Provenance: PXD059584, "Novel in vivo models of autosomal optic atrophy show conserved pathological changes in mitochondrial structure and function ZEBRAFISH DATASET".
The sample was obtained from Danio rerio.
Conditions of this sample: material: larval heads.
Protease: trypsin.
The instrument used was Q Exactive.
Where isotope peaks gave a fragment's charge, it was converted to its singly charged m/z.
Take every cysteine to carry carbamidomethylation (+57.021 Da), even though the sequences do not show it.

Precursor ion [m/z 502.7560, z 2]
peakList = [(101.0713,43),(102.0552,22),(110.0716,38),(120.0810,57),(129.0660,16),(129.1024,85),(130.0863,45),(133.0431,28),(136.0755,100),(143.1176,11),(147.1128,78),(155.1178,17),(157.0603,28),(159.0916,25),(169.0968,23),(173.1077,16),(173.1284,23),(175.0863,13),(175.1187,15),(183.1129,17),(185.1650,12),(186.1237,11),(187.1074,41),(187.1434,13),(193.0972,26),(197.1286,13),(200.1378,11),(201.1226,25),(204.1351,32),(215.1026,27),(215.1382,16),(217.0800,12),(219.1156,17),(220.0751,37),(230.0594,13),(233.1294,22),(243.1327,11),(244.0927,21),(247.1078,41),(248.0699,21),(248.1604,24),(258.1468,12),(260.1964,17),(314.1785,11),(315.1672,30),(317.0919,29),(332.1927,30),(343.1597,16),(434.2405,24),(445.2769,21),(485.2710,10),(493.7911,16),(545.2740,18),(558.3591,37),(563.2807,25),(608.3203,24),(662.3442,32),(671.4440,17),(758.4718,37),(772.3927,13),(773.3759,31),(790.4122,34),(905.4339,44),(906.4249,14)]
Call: VDQVEWTK (0.99)
Modified residues: none
Molecular formula: C45H69N11O15
Share of listed intensity explained: 39%
Bonds covered: 7 of 7
Source protein: Titin isoform X1 (ttn.2, A0AC58GHF7)
Position in protein: 28770-28777
Measured neutral mass: 1003.497 Da
Stretches of unproven order: none
Peak identities: imm(Q) = 101.0713, imm(E) = 102.0552, y(1)-H2O = 129.1024, y(1)-NH3 = 130.0863, y(1) = 147.1128, imm(W) = 159.0916, a(2) = 187.1074, b(2) = 215.1026, y(2) = 248.1604, a(3) = 315.1672, b(3) = 343.1597, y(3) = 434.2405, y(4)-H2O = 545.2740, y(4) = 563.2807, y(5) = 662.3442, y(6)-H2O = 772.3927, y(6)-NH3 = 773.3759, y(6) = 790.4122, y(7) = 905.4339